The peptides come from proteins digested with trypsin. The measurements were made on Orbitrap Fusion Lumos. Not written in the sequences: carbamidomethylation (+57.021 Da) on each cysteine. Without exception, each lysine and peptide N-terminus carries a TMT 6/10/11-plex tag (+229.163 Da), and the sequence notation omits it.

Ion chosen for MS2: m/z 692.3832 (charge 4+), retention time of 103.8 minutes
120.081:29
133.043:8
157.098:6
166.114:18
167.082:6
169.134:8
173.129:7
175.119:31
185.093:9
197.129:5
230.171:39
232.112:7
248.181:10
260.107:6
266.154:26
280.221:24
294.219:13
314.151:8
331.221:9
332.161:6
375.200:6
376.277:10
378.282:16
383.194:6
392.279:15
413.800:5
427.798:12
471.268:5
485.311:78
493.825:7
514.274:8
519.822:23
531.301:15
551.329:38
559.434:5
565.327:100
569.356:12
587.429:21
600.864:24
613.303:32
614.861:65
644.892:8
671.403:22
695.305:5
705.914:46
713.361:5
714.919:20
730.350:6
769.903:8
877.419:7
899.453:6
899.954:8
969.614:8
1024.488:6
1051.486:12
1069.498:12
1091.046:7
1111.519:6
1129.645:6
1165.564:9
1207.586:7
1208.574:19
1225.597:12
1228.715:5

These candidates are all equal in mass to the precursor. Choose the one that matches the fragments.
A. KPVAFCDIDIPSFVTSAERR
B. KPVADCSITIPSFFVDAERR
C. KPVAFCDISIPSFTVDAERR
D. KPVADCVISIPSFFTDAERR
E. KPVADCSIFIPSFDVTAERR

Choice D, KPVADCVISIPSFFTDAERR.

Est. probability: 99%
Fragment matches:
120.081 → imm(F)
133.043 → imm(C(cam))
157.098 → PS-CO internal
166.114 → y2 2+
167.082 → PS-H2O internal
169.134 → PV-CO internal
175.119 → y1
185.093 → PS internal
197.129 → PV internal
230.171 → tag ion
232.112 → CV-CO internal
260.107 → CV internal
266.154 → y4 2+
294.219 → b1 2+
314.151 → PSF-H2O internal
331.221 → y2
332.161 → PSF internal
383.194 → PVAD internal
392.279 → b3 2+
427.798 → b4 2+
485.311 → b5 2+
514.274 → y4-NH3
531.301 → y4
559.434 → a1
565.327 → b6 2+
587.429 → b1
613.303 → y10 2+
614.861 → b7 2+
671.403 → b8 2+
695.305 → PSFFTD internal
705.914 → b9-H2O 2+
713.361 → y12 2+
714.919 → b9 2+
730.350 → y6-NH3
769.903 → y13 2+
877.419 → y7-NH3
899.453 → y15 2+
899.954 → y15 2+ M+1
969.614 → b5
1024.488 → y8-NH3
1111.519 → y9-NH3
1129.645 → b6
1207.586 → y10-H2O
1208.574 → y10-NH3
1225.597 → y10
1228.715 → b7